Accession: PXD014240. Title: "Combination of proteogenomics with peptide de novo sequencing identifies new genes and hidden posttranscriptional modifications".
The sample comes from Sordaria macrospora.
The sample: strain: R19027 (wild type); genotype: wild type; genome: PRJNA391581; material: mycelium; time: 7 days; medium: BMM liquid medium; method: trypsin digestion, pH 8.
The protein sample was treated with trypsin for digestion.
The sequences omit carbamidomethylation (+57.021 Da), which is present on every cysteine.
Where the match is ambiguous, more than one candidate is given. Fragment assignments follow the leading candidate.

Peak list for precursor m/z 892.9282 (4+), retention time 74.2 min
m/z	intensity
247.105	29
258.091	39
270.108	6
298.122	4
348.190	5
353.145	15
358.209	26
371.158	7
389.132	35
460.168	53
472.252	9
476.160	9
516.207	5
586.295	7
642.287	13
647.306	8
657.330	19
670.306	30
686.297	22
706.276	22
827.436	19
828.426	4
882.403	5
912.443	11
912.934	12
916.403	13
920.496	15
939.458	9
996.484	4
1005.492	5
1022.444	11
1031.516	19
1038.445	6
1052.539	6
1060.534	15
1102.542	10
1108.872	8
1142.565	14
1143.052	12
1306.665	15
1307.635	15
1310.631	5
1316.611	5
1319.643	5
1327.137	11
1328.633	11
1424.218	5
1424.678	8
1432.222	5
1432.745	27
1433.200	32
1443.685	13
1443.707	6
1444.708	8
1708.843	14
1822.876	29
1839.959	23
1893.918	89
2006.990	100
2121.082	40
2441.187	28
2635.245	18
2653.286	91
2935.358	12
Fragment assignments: y(20) 2006.990, y(26) 2653.286, y(19) 1893.918, internal PCMA 460.168, internal PC 258.091, internal PCM 389.132, internal PCMAPL 670.306, y(18) 1822.876, y(24) 2441.187, y(3) 358.209, b(6) 706.276, y(10) 1031.516, y(8) 827.436, y(6) 657.330, y(26)-18 2635.245, y(13) 1306.665, y(21)^2 1060.534, y(17) 1708.843, b(8) 916.403, y(26)^2 1327.137, y(11) 1102.542, y(4) 472.252, y(14) isotope 1444.708, internal PDGTYL 647.306, internal PDGT 371.158, y(5) 586.295, y(14) 1443.707, internal PDG 270.108, y(28)^2 1432.222
Peptide call: VM[+15.9949]PCMAPLPDGTYLIANGAHHGFAGFGLANNPNK (confidence 70%) or VMPCM[+15.9949]APLPDGTYLIANGAHHGFAGFGLANNPNK (confidence 30%)
The fragments leave the site open.
From protein: WSC domain-containing protein (SMACR_04850, A0A8S8ZXU5)
Precursor neutral mass: 3567.684 Da